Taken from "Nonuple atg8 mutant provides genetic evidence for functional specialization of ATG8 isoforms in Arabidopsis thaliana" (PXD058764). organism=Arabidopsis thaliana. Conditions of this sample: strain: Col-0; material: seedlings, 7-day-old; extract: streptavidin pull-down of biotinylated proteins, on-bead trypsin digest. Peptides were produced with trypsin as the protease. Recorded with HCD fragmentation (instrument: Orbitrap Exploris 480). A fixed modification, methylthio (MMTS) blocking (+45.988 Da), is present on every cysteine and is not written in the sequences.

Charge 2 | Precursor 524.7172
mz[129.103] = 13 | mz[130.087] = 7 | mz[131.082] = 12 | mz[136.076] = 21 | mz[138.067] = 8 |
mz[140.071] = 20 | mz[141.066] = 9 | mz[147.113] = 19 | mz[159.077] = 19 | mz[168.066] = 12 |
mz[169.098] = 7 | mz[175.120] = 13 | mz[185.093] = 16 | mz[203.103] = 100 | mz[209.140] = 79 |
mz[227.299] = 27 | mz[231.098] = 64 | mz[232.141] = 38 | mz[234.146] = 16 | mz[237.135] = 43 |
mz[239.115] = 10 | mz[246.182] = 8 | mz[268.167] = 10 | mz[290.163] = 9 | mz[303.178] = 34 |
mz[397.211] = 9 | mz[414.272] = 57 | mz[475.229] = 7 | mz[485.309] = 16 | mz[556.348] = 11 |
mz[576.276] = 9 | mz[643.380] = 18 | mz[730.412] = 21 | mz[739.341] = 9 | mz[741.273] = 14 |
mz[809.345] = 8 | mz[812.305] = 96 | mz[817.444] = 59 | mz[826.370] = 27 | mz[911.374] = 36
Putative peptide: HVACSSADGR
Match probability: 99%
Mods: only the fixed ones
Theoretical neutral mass: 1047.4226 Da
Matched intensity: 32%
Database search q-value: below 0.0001
Observed mass: 1047.420 Da
Residues whose order the peaks leave open: C4-D8
Labelled peaks: 175.12 (y1) | 209.14 (a2) | 232.14 (y2) | 237.14 (b2) | 290.16 (b3-18) | 741.27 (y7) | 812.31 (y8) | 911.37 (y9)